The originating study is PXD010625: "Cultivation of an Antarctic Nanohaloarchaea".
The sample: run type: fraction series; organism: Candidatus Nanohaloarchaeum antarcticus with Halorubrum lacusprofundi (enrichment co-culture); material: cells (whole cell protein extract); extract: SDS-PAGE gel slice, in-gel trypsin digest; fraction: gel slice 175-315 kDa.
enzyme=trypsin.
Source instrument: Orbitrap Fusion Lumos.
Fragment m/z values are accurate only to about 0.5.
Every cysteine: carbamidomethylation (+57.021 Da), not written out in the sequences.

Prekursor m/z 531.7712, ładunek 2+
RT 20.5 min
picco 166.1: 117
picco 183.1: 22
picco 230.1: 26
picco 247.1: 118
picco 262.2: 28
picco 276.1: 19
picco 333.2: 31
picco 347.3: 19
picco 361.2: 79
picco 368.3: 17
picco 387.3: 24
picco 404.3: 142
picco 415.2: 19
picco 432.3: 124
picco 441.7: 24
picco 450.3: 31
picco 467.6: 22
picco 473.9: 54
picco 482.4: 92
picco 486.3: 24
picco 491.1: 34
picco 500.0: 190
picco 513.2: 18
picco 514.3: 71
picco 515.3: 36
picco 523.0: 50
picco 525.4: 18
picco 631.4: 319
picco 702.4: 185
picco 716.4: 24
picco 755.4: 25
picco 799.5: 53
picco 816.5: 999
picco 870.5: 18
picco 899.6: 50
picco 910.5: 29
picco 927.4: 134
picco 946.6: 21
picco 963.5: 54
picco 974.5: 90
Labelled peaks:
- y2 +TR, 276.1
- y3 +A, 347.3
- y4 +G, 404.3
- y6 +VQ, 631.4
- y7 +A, 702.4
- y8 +N, 816.5
- y9 +M(+15.99), 963.5
- y9^2, 482.4
- b2 +VM(+15.99), 247.1
- b3 +N, 361.2
- b4 +A, 432.3
- b7 +VQG, 716.4
- y4-NH3, 387.3
- y8-NH3, 799.5
- y9-NH3, 946.6
- b2-NH3, 230.1
- b4-NH3, 415.2
- b5-H2O, 513.2
- b9-H2O, 870.5
- a3, 333.2
- parent-H2O^2, 523.0
Putative peptide: VM(+15.99)NAVQGATR
Match probability: 99%
Other contenders: nothing close
Modifications: oxidation on M2; Formula: C42H75N15O15S; Monoisotopic mass: 1061.5288 Da; Precursor mass error: -0.9 ppm; Share of listed intensity explained: 71%; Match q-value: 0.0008; Neutral mass: 1061.528 Da; Order taken from the database: V5-Q6, T9-R10